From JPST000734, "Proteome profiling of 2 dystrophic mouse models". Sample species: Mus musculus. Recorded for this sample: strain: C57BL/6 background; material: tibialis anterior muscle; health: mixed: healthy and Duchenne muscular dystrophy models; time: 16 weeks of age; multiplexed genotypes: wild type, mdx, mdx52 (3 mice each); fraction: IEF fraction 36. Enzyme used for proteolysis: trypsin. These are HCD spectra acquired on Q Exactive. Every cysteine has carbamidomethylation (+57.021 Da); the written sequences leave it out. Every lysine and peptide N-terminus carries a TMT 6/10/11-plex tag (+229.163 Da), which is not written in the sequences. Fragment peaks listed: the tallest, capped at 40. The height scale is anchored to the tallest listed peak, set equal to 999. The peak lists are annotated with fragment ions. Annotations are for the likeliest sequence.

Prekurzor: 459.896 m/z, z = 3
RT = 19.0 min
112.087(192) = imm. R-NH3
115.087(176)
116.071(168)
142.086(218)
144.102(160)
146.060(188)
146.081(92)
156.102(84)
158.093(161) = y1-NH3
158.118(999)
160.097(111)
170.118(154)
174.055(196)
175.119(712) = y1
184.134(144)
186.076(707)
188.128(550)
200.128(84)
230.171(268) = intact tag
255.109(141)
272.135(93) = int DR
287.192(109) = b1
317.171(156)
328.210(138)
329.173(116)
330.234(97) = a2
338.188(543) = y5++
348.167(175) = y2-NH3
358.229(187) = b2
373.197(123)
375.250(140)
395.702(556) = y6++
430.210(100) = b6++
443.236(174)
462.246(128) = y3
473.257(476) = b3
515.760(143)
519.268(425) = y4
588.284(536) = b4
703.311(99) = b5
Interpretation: GADDDRGPW[+3.9949]R [0.90]
Mods: oxidation to kynurenine on W9; Elemental formula: C54[13C]4H89N18[15N]O20; Monoisotopic mass: 1376.6636 Da; Explained intensity: 48%; Source protein: Eukaryotic translation initiation factor 3 subunit A (Eif3a, P23116); Location: 1102-1111; Organism: Mus musculus; Observed mass: 1376.666 Da; Residues whose order the peaks leave open: P8-W9